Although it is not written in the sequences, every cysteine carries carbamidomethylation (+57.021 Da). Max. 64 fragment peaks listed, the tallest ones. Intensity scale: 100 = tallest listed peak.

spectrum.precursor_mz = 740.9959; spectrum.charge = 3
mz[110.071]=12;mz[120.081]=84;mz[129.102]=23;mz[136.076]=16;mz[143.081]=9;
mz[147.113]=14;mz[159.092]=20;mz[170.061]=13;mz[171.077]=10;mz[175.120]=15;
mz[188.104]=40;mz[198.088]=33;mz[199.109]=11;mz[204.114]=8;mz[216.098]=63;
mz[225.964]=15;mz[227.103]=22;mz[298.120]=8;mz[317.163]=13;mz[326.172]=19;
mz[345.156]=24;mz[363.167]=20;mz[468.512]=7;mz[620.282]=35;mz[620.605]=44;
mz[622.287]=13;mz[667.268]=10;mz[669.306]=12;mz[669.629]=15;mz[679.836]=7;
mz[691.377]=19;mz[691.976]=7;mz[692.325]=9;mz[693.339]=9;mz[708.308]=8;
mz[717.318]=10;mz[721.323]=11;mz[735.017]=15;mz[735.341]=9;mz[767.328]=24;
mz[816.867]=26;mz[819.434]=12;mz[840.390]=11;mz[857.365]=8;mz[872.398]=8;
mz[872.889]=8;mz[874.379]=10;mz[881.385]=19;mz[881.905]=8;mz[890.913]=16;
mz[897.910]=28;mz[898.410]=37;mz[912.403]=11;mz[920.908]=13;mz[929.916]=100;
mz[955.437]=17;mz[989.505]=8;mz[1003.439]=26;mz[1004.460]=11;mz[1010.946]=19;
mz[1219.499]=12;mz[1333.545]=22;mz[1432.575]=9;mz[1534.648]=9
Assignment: NTFPEVTVNSEEHDNM(+15.99)VDK, probability 99%
Elemental formula: C92H141N25O37S; Precursor mass error: +0.8 ppm; Backbone bonds with an ion: 12 of 18; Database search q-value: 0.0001; Neutral mass: 2219.966 Da; Residues whose order the peaks leave open: N1-T2, S10-E12, H13-D14, M16-D18
Fragment ions: 929.916 -> y16(2+) | 120.081 -> F immonium | 216.098 -> b2 | 188.104 -> a2 | 898.410 -> y16-64(2+)+i | 198.088 -> b2-18 | 897.910 -> y16-64(2+) | 816.867 -> y14(2+) | 1003.439 -> y17(2+) | 767.328 -> y13(2+) | 345.156 -> b3-18 | 129.102 -> y1-18 | 1333.545 -> y11 | 227.103 -> internal PE | 363.167 -> b3 | 326.172 -> internal PEV | 881.385 -> y15(2+) | 147.113 -> y1 | 622.287 -> y5 | 920.908 -> y16-18(2+) | 1219.499 -> y10 | 110.071 -> H immonium | 199.109 -> internal PE-28 | 667.268 -> y11(2+) | 874.379 -> y7 | 1432.575 -> y12 | 857.365 -> b15(2+)

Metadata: Material from Scophthalmus maximus was analysed. Recorded for this sample: material: liver lipid droplets; time: 48 hours post-injection; treatment: PBS injection (control). The protease used was trypsin. Acquisition: HCD on Q Exactive HF.